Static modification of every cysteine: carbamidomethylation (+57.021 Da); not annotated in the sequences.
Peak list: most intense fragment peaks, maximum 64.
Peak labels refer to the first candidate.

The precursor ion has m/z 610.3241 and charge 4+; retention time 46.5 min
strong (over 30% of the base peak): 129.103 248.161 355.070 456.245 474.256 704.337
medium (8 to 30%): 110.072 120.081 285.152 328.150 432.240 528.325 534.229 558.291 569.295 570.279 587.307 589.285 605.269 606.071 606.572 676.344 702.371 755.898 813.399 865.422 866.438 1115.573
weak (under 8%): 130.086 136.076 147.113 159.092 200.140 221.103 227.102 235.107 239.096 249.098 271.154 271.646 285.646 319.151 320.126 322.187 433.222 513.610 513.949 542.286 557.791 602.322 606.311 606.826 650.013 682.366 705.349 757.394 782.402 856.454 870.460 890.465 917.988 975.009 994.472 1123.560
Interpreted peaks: y1 (147.11), y2 (248.16), y4 (474.26), y5 (589.29), y6 (702.37), y7 (865.42), y7^2+ (433.22), y8 (994.47), y12^2+ (682.37), y13^2+ (755.90), y14^2+ (813.40), b5 (587.31), y1-H2O (129.10), y1-NH3 (130.09), y4-H2O (456.25), y16-NH3^2+ (917.99), b2-NH3 (249.10), b3-H2O (319.15), b4-H2O (432.24), b5-H2O (569.30), b5-NH3 (570.28), b5-H2O^2+ (285.15), b5-NH3^2+ (285.65), b10-NH3 (1115.57), b10-H2O^2+ (557.79), b10-NH3^2+ (558.29), precursor-NH3^4+ (606.07), AK internal (200.14), PE internal (227.10), DFG internal (320.13), HAI internal (322.19), PET internal (328.15), immonium H (110.07), immonium F (120.08), immonium Y (136.08)
Call: QHAIHIIDFGLAKEYIDPETK
Match confidence: 0.99
PTMs: none; Formula: C112H172N28O33; Theoretical neutral mass: 2437.2642 Da; Error: +1.3 ppm; Explained intensity: 66%; Cleavages seen: 11 of 20; Species: Homo sapiens

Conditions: The sample was prepared from Homo sapiens. Proteolysis was carried out with trypsin. The data were collected using HCD fragmentation.